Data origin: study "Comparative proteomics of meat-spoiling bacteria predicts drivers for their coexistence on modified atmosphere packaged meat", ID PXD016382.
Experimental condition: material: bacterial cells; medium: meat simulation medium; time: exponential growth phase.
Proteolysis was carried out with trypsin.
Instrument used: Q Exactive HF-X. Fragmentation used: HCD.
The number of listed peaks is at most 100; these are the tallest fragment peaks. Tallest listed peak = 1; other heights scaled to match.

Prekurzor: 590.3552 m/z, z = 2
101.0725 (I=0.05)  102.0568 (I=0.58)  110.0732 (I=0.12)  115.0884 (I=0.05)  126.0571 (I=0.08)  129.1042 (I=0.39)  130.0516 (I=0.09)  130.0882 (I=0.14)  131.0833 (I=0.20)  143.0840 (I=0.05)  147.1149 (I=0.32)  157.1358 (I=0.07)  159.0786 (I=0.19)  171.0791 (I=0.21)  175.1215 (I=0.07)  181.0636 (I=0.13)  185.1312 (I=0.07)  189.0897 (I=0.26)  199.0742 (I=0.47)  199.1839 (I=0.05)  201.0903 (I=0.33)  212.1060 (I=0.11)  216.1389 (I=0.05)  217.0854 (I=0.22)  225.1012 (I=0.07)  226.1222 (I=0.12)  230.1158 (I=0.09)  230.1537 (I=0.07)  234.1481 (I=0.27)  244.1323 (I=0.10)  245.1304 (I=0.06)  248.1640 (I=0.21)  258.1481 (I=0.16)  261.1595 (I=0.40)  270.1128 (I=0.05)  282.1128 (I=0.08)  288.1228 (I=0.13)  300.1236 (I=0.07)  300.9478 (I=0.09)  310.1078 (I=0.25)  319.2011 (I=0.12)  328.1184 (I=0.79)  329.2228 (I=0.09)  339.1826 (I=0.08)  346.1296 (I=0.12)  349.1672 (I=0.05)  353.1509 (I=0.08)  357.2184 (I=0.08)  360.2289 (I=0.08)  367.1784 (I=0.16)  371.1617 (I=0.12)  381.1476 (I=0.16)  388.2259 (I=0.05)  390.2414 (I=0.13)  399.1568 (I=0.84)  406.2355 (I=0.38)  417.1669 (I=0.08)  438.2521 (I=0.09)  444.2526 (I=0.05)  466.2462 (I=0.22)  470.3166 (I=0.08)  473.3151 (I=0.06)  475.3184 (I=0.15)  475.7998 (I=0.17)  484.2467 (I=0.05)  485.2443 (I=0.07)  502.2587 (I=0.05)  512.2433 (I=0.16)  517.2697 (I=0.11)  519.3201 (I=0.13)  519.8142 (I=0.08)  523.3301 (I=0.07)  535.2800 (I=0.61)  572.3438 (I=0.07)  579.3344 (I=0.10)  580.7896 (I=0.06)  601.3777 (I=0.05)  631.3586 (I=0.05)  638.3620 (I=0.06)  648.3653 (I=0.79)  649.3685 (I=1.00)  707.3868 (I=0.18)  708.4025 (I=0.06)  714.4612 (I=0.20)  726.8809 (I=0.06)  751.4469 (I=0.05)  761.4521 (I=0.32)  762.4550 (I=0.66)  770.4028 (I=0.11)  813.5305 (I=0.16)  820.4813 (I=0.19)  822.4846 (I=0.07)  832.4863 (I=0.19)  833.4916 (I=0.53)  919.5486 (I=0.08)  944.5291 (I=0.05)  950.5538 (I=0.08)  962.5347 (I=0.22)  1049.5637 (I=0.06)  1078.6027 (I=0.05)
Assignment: AASHVLQLVNK, very strong
Molecular formula: C52H90N16O15
Mass error: +15.8 ppm
Organism: Brochothrix thermosphacta
Peaks accounted for:
- y1 +K, 147.1149
- y2 +N, 261.1595
- y3 +V, 360.2289
- y4 +L, 473.3151
- y5 +Q, 601.3777
- y6 +L, 714.4612
- y7 +V, 813.5305
- y8++ +H, 475.7998
- y9++ +S, 519.3201
- b2 +AA, 143.0840
- b3 +S, 230.1158
- b4 +H, 367.1784
- b5 +V, 466.2462
- b6 +L, 579.3344
- b7 +Q, 707.3868
- b8 +L, 820.4813
- b9 +V, 919.5486
- y1-H2O, 129.1042
- y1-NH3, 130.0882
- y2-NH3, 244.1323
- b3-H2O, 212.1060
- b4-H2O, 349.1672
- a2, 115.0884
- a4, 339.1826
- a5, 438.2521
- imm Q, 101.0725
- imm H, 110.0732